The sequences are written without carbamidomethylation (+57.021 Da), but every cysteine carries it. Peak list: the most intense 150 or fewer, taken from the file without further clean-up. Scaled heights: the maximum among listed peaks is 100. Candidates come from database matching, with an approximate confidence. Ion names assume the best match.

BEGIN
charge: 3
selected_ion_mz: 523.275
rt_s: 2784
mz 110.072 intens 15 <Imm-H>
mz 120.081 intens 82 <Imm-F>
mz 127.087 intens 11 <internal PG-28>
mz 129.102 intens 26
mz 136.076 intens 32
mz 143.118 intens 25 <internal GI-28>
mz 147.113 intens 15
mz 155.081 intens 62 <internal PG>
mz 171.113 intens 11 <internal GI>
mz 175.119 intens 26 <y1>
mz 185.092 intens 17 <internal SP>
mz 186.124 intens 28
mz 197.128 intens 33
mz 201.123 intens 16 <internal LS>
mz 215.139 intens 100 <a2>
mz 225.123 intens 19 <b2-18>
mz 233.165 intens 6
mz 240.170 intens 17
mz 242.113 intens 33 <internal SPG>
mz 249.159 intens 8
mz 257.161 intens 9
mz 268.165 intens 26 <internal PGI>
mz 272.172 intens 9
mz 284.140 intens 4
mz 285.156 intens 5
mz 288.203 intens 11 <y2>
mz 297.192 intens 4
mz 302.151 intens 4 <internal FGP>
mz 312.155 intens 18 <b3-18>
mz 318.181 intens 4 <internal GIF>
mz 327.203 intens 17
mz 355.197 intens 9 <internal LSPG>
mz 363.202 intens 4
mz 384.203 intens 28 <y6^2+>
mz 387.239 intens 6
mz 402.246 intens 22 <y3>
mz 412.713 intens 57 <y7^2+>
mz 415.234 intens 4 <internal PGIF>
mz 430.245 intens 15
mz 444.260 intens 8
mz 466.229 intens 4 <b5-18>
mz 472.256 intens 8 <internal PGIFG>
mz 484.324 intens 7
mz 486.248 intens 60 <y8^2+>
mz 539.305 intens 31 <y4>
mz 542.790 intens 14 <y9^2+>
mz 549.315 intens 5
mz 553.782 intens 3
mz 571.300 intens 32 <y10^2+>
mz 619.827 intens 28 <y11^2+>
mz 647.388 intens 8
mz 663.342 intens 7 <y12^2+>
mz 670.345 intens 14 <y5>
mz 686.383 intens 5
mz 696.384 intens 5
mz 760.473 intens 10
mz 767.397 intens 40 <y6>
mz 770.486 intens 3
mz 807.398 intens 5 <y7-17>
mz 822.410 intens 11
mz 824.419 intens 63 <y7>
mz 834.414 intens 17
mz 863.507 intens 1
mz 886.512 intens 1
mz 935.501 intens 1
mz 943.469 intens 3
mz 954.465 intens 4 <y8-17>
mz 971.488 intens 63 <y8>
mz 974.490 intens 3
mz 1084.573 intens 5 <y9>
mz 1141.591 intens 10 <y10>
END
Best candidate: ELSPGIFGPMHNLR
Conf.: confident
Alternative assignments: none
PTMs: none | Formula: C70H110N20O19S | Theoretical neutral mass: 1566.7977 Da | Matched intensity: 75% | Order taken from the database: E1-L2

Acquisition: The origin of the sample is Capra hircus. Sample conditions: material: rumen fluid. Enzyme used for proteolysis: trypsin. The mass spectrometer used for acquisition was Q Exactive HF.